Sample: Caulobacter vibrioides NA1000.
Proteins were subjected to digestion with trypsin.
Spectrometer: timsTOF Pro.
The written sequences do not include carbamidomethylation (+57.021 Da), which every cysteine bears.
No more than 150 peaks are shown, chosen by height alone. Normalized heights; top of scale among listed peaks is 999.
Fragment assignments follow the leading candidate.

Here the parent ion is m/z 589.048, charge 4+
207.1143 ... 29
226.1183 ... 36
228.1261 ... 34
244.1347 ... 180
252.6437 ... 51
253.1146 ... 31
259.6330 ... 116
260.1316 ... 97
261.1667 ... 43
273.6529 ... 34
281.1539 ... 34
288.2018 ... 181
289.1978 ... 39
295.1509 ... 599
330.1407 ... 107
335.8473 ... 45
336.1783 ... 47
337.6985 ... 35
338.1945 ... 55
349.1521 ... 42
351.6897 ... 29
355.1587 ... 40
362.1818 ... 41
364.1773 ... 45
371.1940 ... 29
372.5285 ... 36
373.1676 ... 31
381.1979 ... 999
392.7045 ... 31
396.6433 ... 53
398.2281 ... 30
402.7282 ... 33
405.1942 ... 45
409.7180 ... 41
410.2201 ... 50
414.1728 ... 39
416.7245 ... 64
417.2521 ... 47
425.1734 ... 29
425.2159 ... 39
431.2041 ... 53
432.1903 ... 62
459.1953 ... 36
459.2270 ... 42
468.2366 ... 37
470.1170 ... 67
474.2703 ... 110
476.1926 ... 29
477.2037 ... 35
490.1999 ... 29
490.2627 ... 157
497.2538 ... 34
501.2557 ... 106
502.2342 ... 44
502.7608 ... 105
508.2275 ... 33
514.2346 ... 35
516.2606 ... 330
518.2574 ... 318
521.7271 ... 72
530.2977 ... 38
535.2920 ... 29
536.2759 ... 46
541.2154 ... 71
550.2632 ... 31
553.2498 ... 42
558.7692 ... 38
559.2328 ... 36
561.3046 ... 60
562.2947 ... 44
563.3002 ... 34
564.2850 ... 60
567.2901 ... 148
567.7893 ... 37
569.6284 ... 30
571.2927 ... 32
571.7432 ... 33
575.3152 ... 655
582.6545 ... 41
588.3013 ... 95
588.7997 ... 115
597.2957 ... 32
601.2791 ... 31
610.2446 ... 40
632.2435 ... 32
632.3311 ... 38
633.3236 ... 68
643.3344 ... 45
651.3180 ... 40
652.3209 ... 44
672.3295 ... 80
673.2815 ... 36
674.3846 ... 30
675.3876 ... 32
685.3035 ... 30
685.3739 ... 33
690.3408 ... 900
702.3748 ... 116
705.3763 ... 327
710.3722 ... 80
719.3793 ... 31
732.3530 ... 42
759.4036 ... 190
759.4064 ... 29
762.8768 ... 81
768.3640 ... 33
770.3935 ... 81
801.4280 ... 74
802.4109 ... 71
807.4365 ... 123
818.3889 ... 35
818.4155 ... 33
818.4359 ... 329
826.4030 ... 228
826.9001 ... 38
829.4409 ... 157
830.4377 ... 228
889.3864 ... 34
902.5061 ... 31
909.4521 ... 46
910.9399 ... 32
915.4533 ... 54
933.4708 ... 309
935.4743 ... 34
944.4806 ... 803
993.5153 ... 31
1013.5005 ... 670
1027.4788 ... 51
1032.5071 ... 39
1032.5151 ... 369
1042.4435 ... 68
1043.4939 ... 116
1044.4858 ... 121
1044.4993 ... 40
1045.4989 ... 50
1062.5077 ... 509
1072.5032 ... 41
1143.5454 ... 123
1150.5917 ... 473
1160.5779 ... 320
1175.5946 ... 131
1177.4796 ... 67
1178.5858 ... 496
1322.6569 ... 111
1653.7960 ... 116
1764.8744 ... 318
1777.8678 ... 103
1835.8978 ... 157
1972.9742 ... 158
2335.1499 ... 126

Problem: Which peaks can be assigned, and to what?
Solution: {"259.6330": "b4^2", "288.2018": "y2", "295.1509": "b5^2", "330.1407": "internal-GANS", "349.1521": "internal-NSF", "351.6897": "b6^2", "364.1773": "b3-NH3", "371.1940": "b7-H2O^2", "381.1979": "b3", "409.7180": "y7^2", "474.2703": "y4", "490.2627": "a4", "516.2606": "b10^2", "518.2574": "b4", "575.3152": "y5", "672.3295": "y6-H2O", "674.3846": "a6", "690.3408": "y6", "702.3748": "b6", "759.4036": "b7", "768.3640": "b14^2", "818.4359": "y7", "826.4030": "y15^2", "826.9001": "y15^2 13C", "830.4377": "b8", "909.4521": "y17-H2O^2", "915.4533": "y8-H2O", "933.4708": "y8", "944.4806": "b9", "1013.5005": "b10-H2O", "1044.4858": "y9-H2O", "1062.5077": "y9", "1150.5917": "a11", "1160.5779": "b11-H2O", "1175.5946": "y10", "1178.5858": "b11", "1322.6569": "y11", "1764.8744": "y16", "1835.8978": "y17", "1972.9742": "y18"}

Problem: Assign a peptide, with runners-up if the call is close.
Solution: RSHHALGANSFIEDKDTGELR
Est. probability: 99%

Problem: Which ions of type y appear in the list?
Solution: y2, y4, y5, y6, y7, y8, y9, y10, y11, y15, y16, y17 and y18.

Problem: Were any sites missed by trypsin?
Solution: Cleavage was missed after R1 and K15, for a total of 2.